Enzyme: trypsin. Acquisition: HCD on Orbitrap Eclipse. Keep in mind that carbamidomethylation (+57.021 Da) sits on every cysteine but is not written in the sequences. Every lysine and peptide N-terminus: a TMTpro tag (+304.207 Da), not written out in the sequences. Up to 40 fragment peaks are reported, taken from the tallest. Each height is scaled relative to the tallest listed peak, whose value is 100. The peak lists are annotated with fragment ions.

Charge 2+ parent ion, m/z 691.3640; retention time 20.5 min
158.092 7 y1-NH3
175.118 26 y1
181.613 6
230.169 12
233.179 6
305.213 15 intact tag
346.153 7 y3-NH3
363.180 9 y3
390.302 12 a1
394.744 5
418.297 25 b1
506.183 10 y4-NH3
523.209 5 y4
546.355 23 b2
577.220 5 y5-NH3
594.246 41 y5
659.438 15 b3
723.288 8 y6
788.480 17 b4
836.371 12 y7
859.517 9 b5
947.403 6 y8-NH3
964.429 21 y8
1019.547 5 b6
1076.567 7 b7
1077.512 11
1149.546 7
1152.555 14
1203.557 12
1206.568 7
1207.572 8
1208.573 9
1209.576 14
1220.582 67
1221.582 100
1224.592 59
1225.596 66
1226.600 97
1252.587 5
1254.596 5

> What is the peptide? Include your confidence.
LQLEACGMR
Match probability: 99%

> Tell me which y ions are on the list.
y1, y3, y4, y5, y6, y7 and y8.